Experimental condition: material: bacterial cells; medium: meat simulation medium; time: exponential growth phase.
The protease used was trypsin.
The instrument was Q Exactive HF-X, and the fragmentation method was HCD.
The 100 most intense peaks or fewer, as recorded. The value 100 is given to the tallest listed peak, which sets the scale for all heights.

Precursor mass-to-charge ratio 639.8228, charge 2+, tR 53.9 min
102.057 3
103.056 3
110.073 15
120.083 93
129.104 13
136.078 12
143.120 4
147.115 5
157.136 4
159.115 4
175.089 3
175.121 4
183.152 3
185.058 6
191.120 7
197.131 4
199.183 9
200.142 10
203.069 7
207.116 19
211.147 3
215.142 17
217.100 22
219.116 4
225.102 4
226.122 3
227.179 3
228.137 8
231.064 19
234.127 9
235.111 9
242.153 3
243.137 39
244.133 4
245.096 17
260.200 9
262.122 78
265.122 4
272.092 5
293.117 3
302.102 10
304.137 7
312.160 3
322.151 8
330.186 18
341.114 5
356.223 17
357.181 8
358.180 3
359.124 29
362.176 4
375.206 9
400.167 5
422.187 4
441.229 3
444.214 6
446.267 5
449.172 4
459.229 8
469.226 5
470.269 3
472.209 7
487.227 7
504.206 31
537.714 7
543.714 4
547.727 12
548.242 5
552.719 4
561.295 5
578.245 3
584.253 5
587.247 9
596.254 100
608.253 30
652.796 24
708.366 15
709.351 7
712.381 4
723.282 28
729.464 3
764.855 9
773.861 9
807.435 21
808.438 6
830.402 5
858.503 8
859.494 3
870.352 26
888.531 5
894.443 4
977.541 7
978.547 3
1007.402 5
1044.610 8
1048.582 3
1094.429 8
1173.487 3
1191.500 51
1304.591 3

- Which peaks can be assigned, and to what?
  y(2) at 260.200, y(4) at 446.267, y(5) at 561.295, y(6) at 708.366, y(7) at 807.435, y(9) at 977.541, y(10) at 1048.582, b(2) at 231.064, b(3) at 302.102, b(4) at 359.124, b(5) at 472.209, b(4)-H2O at 341.114, a(2) at 203.069, a(5) at 444.214, AGI internal at 242.153, DAGI internal at 357.181, VFD internal at 362.176, FDAD internal at 449.172, Imm-F at 120.083, y(7) M+1 at 808.438, y(9) M+1 at 978.547

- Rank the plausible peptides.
  DDAGIVFDADKI (99%)